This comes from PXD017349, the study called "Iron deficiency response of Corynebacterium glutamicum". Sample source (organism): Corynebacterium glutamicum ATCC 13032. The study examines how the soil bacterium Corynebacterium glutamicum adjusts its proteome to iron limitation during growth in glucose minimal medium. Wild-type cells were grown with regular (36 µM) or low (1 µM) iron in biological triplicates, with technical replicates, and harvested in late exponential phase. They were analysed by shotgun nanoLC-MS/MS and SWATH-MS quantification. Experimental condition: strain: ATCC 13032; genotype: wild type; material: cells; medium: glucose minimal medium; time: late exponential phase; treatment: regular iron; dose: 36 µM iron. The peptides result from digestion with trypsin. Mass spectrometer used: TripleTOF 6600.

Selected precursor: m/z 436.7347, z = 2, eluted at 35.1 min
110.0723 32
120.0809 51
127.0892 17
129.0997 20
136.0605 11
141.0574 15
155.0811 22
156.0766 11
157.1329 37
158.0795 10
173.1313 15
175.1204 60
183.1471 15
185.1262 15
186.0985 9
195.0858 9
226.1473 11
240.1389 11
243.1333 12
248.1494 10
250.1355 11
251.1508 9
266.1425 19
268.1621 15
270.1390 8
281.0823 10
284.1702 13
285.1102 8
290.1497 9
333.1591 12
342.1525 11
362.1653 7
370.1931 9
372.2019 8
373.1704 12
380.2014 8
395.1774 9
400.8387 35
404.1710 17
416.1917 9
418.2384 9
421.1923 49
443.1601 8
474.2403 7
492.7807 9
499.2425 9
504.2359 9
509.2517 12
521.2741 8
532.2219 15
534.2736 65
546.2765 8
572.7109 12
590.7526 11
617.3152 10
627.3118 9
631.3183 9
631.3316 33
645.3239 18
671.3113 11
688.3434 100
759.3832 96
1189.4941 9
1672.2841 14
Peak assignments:
  175.1204 y1 +R
  290.1497 y2 +D
  421.1923 y3 +M
  534.2736 y4 +L
  631.3183 y5 +P
  688.3434 y6 +G
  759.3832 y7 +A
  380.2014 y7++
  185.1262 b2 +LA
  671.3113 y6-NH3
  157.1329 a2
Possible identities:
  LAGPLMDR (confident)
PTMs: none
Precursor error: -4.3 ppm
Backbone bonds with an ion: 7 of 7
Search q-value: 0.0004
From protein: AAA ATPase forming ring-shaped complexes (arc, Q8NQD8)
Protein positions: 163-170
Taxon: Corynebacterium glutamicum
Precursor neutral mass: 871.455 Da
Residues the ladder does not order: none